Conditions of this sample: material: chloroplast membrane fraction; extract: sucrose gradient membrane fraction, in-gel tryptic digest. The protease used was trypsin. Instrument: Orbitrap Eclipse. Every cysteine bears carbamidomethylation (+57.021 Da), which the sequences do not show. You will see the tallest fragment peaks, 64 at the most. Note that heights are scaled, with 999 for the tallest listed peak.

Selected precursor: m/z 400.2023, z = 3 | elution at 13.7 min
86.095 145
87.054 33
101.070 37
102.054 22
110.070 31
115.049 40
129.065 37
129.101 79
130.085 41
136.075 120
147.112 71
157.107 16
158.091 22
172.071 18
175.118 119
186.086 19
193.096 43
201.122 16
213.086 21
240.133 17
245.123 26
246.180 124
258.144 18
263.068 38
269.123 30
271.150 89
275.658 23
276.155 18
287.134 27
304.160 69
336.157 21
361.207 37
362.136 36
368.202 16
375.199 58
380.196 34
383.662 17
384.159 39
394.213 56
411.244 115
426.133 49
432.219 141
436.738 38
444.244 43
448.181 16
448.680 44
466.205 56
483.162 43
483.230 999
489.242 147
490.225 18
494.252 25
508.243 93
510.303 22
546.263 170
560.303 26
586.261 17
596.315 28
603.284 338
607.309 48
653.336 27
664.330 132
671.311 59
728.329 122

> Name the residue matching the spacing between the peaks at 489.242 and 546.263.
The spacing of 57.021 matches glycine (G), whose residue mass is 57.021.

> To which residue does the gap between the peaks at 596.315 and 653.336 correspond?
The match is glycine (G): gap 57.021, residue mass 57.021.

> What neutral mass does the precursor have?
With 1.00728 as the proton mass, (m/z − 1.00728) × 3 = 1197.585 Da.

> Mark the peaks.
86.095: L/I immonium
87.054: internal GG-CO
102.054: E immonium
115.049: internal GG
157.107: y1-H2O
158.091: y1-NH3
172.071: internal GGG
175.118: y1
186.086: internal GGA
213.086: internal PD
245.123: y5^2+
271.150: b3
287.134: y2-NH3
304.160: y2
368.202: b4
375.199: y3
432.219: y4
466.205: b5-NH3
483.230: b5
489.242: y5
546.263: y6
586.261: y7-NH3
596.315: b6
603.284: y7
653.336: b7

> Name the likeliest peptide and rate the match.
RGGPDIGGGGAER, probability 0.99
Apparently also in the isolation window: AGYM[+15.9949]DVK/2 at m/z 400.19, with b2 129.065, y1 147.112, y2 246.180, y3 361.207, y4 508.243, y5 671.311, y6 728.329